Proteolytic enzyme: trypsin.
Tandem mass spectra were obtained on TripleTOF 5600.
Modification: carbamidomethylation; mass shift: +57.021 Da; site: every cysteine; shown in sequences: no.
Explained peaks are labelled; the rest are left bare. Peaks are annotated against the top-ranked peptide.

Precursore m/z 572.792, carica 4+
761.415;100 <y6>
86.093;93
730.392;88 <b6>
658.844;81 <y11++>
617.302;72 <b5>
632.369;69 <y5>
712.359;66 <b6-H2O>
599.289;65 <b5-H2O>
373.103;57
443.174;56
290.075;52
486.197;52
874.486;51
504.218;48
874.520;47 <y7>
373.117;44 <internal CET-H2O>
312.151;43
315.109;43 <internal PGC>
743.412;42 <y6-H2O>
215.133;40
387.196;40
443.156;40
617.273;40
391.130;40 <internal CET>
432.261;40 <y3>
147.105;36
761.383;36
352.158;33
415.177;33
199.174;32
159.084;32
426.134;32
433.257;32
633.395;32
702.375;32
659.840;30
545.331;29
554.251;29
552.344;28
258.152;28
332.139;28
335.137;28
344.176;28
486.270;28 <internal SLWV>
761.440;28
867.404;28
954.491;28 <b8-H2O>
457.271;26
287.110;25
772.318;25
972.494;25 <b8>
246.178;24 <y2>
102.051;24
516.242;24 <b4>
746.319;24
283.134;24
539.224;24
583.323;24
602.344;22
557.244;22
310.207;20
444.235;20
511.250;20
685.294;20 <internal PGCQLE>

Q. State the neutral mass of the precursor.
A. The m/z less the proton mass (1.00728), all multiplied by 4, is 2287.139 Da.

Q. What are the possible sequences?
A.
#1 LLCETLLEPGCQLESLWVK [99%]

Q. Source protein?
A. Ribonuclease inhibitor (RNH1, P13489), residues 303 to 321.